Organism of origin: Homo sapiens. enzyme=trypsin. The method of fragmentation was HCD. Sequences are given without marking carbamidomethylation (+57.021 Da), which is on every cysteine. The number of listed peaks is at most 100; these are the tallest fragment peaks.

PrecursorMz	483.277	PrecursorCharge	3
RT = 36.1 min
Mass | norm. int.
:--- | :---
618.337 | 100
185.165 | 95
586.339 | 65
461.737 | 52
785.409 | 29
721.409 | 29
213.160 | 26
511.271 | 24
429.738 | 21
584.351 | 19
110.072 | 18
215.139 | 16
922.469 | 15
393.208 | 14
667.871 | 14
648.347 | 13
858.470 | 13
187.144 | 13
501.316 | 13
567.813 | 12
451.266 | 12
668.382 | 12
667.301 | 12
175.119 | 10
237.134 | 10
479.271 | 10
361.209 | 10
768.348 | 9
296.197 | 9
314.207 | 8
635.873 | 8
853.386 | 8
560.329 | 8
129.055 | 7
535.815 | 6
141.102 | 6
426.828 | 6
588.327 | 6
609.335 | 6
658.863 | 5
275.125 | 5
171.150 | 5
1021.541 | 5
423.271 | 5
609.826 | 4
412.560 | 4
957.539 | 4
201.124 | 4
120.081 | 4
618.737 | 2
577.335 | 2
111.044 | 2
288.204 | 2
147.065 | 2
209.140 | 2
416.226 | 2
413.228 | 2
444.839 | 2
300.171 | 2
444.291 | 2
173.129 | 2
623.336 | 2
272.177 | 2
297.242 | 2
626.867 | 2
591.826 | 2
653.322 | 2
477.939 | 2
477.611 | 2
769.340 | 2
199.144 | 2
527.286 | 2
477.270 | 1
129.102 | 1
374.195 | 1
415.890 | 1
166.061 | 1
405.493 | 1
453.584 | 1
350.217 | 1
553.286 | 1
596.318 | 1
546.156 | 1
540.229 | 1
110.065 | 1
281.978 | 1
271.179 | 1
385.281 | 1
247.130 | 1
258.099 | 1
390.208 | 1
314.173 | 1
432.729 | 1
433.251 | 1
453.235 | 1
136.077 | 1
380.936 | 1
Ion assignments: 175.119 [y1], 288.204 [y2], 444.291 [y4], 501.316 [y5], 648.347 [y6], 785.409 [y7], 393.208 [y7++], 922.469 [y8], 461.737 [y8++], 1021.541 [y9], 511.271 [y9++], 567.813 [y10++], 618.337 [y11++], 412.560 [y11+++], 667.871 [y12++], 213.160 [b2], 314.207 [b3], 271.179 [y2-NH3], 584.351 [y6-CH4SO], 721.409 [y7-CH4SO], 361.209 [y7-CH4SO++], 858.470 [y8-CH4SO], 429.738 [y8-CH4SO++], 957.539 [y9-CH4SO], 479.271 [y9-CH4SO++], 535.815 [y10-CH4SO++], 586.339 [y11-CH4SO++], 609.335 [y11-H2O++], 609.826 [y11-NH3++], 635.873 [y12-CH4SO++], 658.863 [y12-H2O++], 296.197 [b3-H2O], 185.165 [a2], 477.270 [p-H2O+++], 173.129 [int(VT-CO)], 187.144 [int(TL-CO)], 201.124 [int(VT)], 209.140 [int(VH-CO)], 215.139 [int(TL)], 237.134 [int(VH)], 247.130 [int(HH-CO)], 275.125 [int(HH)], 350.217 [int(LVH)], 374.195 [int(VHH)], 451.266 [int(TLVH)], 110.072 [imm. H]
Peptide call: LVTLVHHM[+15.9949]GGVIR
Estimated probability: 99%
PTMs: oxidation on M8 | Elemental formula: C64H110N20O16S | Theoretical neutral mass: 1446.8129 Da | Share of listed intensity explained: 83% | Protein's organism: Homo sapiens | Neutral mass: 1446.809 Da | Order not shown by the fragments: G10-V11